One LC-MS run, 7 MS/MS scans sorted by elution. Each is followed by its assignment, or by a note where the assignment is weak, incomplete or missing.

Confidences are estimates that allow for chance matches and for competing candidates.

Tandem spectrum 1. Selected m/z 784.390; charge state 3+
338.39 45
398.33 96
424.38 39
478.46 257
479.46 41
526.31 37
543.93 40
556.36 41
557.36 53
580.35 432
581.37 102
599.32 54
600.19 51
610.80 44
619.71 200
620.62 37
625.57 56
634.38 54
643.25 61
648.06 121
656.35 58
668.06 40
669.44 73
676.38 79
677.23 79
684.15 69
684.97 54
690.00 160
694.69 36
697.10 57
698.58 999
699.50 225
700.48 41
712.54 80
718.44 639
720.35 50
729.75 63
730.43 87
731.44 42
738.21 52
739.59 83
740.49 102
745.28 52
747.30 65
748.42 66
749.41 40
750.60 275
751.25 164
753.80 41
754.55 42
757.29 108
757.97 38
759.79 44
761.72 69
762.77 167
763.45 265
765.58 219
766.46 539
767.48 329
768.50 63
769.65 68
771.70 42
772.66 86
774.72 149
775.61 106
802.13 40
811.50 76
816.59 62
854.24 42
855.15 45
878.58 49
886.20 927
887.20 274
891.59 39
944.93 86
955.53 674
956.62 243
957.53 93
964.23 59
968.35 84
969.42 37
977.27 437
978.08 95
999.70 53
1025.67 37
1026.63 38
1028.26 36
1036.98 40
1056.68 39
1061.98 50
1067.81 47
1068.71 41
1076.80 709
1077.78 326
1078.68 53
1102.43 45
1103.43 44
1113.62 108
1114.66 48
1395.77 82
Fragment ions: 398.33: y(4) | 526.31: y(5) +Q | 730.43: y(7) +GM[+15.9949] | 955.53: y(9) +PQ | 478.46: y(9)²⁺ | 619.71: y(12)²⁺ +PGQ | 648.06: y(13)²⁺ +G | 676.38: y(14)²⁺ +G | 740.49: y(15)²⁺ +Q | 886.20: y(18)²⁺ +PPP | 964.23: y(19)²⁺ +R | 1028.26: y(20)²⁺ +Q | 1076.80: y(21)²⁺ +P | 718.44: y(21)³⁺ | 750.60: y(22)³⁺ +P | 424.38: b(4) | 580.35: b(5) +R | 999.70: b(9) | 1056.68: b(10) +G | 1113.62: b(11) +G | 557.36: b(11)²⁺ | 634.38: b(13)²⁺ +PG | 1395.77: b(14) +Q | 698.58: b(14)²⁺ | 977.27: b(19)²⁺ | 1025.67: b(20)²⁺ +P | 968.35: b(19)-H2O²⁺ or b(19)-NH3²⁺ | 581.37: b(5) M+1 | 731.44: y(7) M+1 | 956.62: y(9) M+1 | 1114.66: b(11) M+1
Top candidate: TPPQRPPPQGGPGQPQGM[+15.9949]QPPGK via the M+1 peak
Posterior probability: 0.35
Competing matches: TPPQRPPPQGGPGQ[+0.9840]PQGM[+15.9949]QPPGK (confidence 0.30); TPPQRPPPQGGPGQPQ[+0.9840]GM[+15.9949]QPPGK (confidence 0.20)
Source protein: Synapsin-2 (Syn2, Q64332); Measured neutral mass: 2350.148 Da (M+1 peak)

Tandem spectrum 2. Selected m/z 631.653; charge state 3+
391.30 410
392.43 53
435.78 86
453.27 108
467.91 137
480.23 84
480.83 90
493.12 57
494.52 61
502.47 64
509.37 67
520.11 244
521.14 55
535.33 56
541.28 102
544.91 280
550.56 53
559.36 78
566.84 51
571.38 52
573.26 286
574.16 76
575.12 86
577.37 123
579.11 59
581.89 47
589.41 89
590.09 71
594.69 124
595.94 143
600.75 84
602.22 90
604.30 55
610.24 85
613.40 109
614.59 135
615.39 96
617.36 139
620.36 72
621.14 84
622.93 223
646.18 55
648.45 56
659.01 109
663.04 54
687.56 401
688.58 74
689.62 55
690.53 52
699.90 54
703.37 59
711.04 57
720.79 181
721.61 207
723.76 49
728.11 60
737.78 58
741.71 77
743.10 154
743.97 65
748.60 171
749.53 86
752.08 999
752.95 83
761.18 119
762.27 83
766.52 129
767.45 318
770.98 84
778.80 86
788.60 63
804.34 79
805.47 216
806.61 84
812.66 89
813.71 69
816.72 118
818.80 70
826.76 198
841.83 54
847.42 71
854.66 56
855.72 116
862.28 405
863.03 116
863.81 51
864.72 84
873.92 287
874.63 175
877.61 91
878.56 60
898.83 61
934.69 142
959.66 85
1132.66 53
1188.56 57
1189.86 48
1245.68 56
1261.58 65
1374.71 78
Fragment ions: 391.30: y(3) +PFK | 577.37: y(4) +E[+57.0215] | 805.47: y(6) +DL | 934.69: y(7) +E | 467.91: y(7)²⁺ | 541.28: y(8)²⁺ +F | 720.79: y(11)²⁺ +PDF | 826.76: y(13)²⁺ +PN | 453.27: b(4) | 550.56: b(5) +P | 812.66: b(7) +DF | 959.66: b(8) +F | 480.23: b(8)²⁺ | 544.91: b(9)²⁺ +E | 602.22: b(10)²⁺ +D | 659.01: b(11)²⁺ +L | 752.08: b(12)²⁺ +E[+57.0215] | 559.36: y(4)-H2O | 648.45: b(6)-NH3 | 743.10: b(12)-H2O²⁺ | 873.92: b(14)²⁺ or y(14)-H2O²⁺ | 392.43: y(3) M+1 | 806.61: y(6) M+1
Top candidate: KIPNPDFFEDLE[+57.0215]PFK
Posterior probability: 0.65
Competing matches: KIPNPDFFED[+57.0215]LEPFK (confidence 0.05)
Measured neutral mass: 1891.937 Da

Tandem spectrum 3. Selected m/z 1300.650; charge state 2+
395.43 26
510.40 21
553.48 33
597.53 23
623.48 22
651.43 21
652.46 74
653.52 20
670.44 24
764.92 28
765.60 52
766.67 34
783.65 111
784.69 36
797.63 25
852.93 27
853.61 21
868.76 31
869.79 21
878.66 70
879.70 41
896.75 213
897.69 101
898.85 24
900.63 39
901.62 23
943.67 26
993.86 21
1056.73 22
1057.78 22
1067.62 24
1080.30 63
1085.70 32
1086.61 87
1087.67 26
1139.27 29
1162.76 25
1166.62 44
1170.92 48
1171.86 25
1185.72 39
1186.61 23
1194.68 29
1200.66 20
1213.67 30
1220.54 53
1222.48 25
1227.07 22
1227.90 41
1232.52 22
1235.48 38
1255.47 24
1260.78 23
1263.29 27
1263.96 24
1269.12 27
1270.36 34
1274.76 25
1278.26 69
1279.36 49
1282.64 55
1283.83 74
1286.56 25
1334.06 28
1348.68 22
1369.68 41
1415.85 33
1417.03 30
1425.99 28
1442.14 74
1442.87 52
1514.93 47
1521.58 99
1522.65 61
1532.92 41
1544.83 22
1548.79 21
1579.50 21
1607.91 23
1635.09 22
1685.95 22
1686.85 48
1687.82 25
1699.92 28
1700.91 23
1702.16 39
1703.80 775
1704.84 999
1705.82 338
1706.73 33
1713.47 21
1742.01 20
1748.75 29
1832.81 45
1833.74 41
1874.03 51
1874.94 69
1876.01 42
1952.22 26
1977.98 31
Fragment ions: 510.40: y(4) | 623.48: y(5) +I | 1086.61: y(9) | 1185.72: y(10) +V | 1348.68: y(11) +Y | 1704.84: y(15) | 1874.94: y(17) +GI | 1194.68: y(22)²⁺ | 597.53: b(6) | 783.65: b(8) +EG | 896.75: b(9) +I | 1415.85: b(14) | 1514.93: b(15) +V | 1686.85: y(15)-H2O | 765.60: b(8)-H2O | 878.66: b(9)-H2O | 766.67: b(8)-H2O M+1 | 784.69: b(8) M+1 | 879.70: b(9)-H2O M+1 | 897.69: b(9) M+1 | 1087.67: y(9) M+1 | 1186.61: y(10) M+1 | 1417.03: b(14) M+1 | 1705.82: y(15) M+1 | 1876.01: y(17) M+1
Top candidate: VLLSAIEGIPGSDYVN[+0.9840]ANYIDGYR
Posterior probability: 0.50
Competing matches: VLLSAIEGIPGSDYVNAN[+0.9840]YIDGYR (confidence 0.45)
Measured neutral mass: 2599.285 Da

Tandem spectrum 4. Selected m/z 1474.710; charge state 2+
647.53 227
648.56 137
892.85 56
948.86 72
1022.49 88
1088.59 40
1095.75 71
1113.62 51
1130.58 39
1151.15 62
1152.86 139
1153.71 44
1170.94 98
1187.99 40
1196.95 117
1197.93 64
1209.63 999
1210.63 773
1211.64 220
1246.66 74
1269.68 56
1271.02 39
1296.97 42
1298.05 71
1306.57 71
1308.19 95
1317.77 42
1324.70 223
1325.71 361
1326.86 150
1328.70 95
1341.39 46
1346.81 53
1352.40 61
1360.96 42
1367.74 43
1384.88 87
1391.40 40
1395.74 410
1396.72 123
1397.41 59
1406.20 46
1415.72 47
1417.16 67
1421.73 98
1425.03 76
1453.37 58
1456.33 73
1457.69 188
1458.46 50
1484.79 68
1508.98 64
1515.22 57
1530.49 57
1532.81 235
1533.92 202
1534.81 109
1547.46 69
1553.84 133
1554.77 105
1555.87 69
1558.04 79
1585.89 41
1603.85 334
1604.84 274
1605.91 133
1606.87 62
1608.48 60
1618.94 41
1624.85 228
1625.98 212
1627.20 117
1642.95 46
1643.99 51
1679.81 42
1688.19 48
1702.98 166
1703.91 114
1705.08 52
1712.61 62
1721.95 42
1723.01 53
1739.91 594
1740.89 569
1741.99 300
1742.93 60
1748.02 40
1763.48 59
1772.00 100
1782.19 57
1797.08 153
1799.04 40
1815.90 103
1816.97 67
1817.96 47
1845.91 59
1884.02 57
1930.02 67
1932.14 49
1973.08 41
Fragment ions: 647.53: y(5) | 1095.75: y(9) | 1152.86: y(10) +G | 1209.63: y(11) +G | 1324.70: y(12) +N[+0.9840] | 1395.74: y(13) +A | 1532.81: y(14) +H | 1603.85: y(15) +A | 1702.98: y(16) +V | 1815.90: y(17) +L | 1930.02: y(18) +N | 1196.95: y(22)²⁺ | 1246.66: b(11) | 1553.84: b(14) +VAH | 1624.85: b(15) +A | 1739.91: b(16) +N[+0.9840] | 1585.89: y(15)-H2O | 1799.04: y(17)-NH3 | 1328.70: b(12)-NH3 | 1721.95: b(16)-H2O | 1317.77: a(12) | 1153.71: y(10) M+1 | 1210.63: y(11) M+1 | 1396.72: y(13) M+1 | 1533.92: y(14) M+1 | 1554.77: b(14) M+1 | 1604.84: y(15) M+1 | 1625.98: b(15) M+1 | 1703.91: y(16) M+1 | 1740.89: b(16) M+1 | 1816.97: y(17) M+1
Top candidate: VEQAEFSDLNLVAHAN[+0.9840]GGFSVDMEVLR
Posterior probability: 0.98
Elemental formula: C128H198N34O44S; Monoisotopic mass: 2947.4022 Da; Source protein: Synapsin-1 (Syn1, O88935); Measured neutral mass: 2947.405 Da; Order not shown by the fragments: V1-E5, F6-L9, F19-D22, M23-R27

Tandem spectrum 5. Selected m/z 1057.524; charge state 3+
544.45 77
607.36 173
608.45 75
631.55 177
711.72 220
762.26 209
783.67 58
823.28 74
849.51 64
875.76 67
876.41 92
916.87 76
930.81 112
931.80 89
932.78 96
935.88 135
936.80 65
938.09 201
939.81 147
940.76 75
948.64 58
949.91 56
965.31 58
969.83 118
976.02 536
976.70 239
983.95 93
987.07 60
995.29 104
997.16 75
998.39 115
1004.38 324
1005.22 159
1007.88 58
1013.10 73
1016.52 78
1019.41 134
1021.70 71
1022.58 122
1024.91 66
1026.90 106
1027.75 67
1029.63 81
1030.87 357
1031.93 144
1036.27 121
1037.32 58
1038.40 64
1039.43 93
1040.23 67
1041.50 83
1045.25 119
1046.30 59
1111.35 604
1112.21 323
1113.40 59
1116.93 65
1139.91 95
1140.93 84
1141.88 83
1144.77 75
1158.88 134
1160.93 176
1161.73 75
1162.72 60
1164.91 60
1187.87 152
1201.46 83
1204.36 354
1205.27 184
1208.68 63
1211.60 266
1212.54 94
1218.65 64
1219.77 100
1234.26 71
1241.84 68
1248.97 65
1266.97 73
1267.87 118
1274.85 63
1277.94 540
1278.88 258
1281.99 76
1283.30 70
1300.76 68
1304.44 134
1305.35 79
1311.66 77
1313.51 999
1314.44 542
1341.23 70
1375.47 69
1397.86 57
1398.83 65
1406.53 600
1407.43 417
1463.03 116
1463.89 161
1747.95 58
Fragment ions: 607.36: y(5) | 939.81: y(16)²⁺ | 1004.38: y(17)²⁺ +E | 1111.35: y(19)²⁺ +TL | 1160.93: y(20)²⁺ +V | 1204.36: y(21)²⁺ +S | 1277.94: y(22)²⁺ +M[+15.9949] | 1313.51: y(23)²⁺ +A | 1406.53: y(24)²⁺ +W | 1463.03: y(25)²⁺ +L | 976.02: y(25)³⁺ | 544.45: b(4) | 849.51: b(7) +AM[+15.9949]S | 948.64: b(8) +V | 1747.95: b(15) | 762.26: b(6) or y(13)²⁺ | 876.41: y(15)²⁺ or y(23)³⁺ | 608.45: y(5) M+1
Top candidate: MLLWAM[+15.9949]SVTLEQNLTC[+57.0215]PSN[+0.9840]DLKPFTSR via the M+1 peak
Posterior probability: 0.60
Competing matches: MLLWAM[+15.9949]SVTLEQN[+0.9840]LTC[+57.0215]PSNDLKPFTSR via the M+1 peak (confidence 0.25)
Source protein: Long-chain-fatty-acid--CoA ligase ACSBG1 (Acsbg1, Q99PU5); Measured neutral mass: 3169.550 Da (M+1 peak)

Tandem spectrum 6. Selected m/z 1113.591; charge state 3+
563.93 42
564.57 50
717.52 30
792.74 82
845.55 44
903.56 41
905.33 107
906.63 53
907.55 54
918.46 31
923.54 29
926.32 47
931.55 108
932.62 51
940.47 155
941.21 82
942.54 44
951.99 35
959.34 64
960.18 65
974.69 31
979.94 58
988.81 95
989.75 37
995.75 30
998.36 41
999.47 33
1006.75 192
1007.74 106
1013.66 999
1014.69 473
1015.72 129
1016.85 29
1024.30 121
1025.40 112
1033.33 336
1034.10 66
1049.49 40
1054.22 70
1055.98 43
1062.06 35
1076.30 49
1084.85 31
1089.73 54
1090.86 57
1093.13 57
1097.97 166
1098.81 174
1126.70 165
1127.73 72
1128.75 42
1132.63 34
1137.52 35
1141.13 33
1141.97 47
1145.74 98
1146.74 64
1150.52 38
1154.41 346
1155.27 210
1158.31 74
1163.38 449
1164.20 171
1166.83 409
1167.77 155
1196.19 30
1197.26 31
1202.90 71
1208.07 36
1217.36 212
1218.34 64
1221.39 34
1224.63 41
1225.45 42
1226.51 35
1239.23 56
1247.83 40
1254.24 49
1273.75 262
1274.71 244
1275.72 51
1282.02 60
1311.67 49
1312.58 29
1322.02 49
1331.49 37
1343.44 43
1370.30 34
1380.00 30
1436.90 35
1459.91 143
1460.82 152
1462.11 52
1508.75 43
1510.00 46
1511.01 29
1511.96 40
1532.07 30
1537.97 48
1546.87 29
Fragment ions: 717.52: y(7) | 845.55: y(8) +Q | 1013.66: y(10) +PA | 1126.70: y(11) +L | 1273.75: y(12) +F | 1459.91: y(13) +W | 1166.83: y(21)²⁺ | 1006.75: b(9) | 905.33: b(16)²⁺ | 940.47: b(17)²⁺ +A | 1033.33: b(18)²⁺ +W | 1163.38: b(20)²⁺ +FL | 931.55: b(17)-H2O²⁺ | 1007.74: b(9) M+1 | 1014.69: y(10) M+1 | 1127.73: y(11) M+1 | 1274.71: y(12) M+1
Top candidate: SIHIILDLTPN[+0.9840]YQGQNAWFLPAQADIVATK
Posterior probability: 0.30
Competing matches: SIHIILDLTPNYQGQN[+0.9840]AWFLPAQADIVATK (confidence 0.30); SIHIILDLTPNYQGQ[+0.9840]NAWFLPAQADIVATK (confidence 0.20); SIHIILDLTPNYQ[+0.9840]GQNAWFLPAQADIVATK (confidence 0.10)
Source protein: Amino acid transporter heavy chain SLC3A2 (Slc3a2, P10852); Measured neutral mass: 3337.751 Da

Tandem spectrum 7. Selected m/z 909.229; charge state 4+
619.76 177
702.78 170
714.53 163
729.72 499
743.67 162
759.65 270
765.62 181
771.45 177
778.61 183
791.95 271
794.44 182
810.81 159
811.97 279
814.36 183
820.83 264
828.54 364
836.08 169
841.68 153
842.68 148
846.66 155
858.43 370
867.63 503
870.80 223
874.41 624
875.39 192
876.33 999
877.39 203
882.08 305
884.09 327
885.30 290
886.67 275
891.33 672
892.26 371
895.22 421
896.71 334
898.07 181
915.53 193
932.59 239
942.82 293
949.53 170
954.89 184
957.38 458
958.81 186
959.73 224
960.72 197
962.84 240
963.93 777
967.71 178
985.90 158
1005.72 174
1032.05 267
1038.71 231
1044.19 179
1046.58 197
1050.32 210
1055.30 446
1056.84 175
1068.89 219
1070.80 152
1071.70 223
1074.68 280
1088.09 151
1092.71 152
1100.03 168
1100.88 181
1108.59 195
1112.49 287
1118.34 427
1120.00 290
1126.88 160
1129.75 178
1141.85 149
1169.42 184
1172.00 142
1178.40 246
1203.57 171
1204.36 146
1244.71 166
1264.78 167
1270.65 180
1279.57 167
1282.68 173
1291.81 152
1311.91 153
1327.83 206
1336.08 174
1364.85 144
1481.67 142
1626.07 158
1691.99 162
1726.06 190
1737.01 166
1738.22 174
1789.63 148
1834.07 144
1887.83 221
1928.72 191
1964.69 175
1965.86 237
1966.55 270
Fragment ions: nothing assigned
Top candidate: none found
Measured neutral mass: 3632.887 Da

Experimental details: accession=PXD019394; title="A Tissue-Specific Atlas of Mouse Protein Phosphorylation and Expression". Sample organism: Mus musculus. Digest: trypsin. Spectra were acquired by CID fragmentation; the instrument was LTQ Orbitrap. Fragments were measured at unit resolution, so match them within 0.5 m/z.